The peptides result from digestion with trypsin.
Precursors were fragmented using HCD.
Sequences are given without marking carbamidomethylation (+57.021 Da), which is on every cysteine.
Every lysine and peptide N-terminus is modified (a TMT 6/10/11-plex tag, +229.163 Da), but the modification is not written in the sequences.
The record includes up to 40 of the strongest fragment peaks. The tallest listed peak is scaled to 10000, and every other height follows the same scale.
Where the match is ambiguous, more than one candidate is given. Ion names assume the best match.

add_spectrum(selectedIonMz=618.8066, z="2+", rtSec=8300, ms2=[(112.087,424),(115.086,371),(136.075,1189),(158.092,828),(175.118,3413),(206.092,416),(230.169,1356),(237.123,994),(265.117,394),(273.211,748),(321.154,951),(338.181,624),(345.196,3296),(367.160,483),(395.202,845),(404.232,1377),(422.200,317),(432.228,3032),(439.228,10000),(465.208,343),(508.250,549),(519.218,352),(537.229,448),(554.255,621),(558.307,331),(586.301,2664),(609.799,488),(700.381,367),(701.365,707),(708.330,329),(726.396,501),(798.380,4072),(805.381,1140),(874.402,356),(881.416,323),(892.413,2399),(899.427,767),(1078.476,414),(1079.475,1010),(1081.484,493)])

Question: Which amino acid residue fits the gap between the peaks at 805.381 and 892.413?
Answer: Subtraction gives 87.032, which matches the residue mass of serine (S) (87.032).

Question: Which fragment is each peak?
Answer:
175.118: y1
338.181: y2
439.228: y3
554.255: y4
708.330: y6
805.381: y7
892.413: y8
345.196: b1
432.228: b2
586.301: b4
798.380: b6
899.427: b7
158.092: y1-NH3
321.154: y2-NH3
422.200: y3-NH3
537.229: y4-NH3
874.402: y8-H2O
881.416: b7-H2O
404.232: a2
558.307: a4
609.799: prec-H2O^2
237.123: internal TY-CO
265.117: internal TY
367.160: internal PGPN[+0.9840]
112.087: immonium R-NH3
136.075: immonium Y
230.169: intact tag

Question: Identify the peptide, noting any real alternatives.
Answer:
* DSPGPN[+0.9840]TYR: confident, 99%

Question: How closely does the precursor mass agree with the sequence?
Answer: The calculated m/z comes out at 618.8065, for an error of +0.1 ppm.

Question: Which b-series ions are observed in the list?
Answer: b1, b2, b4, b6 and b7.

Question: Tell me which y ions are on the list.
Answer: y1, y2, y3, y4, y6, y7 and y8.

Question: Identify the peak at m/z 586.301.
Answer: The ion b4 gives the peak at m/z 586.301; it corresponds to the first 4 residues (DSPG), charge 1+.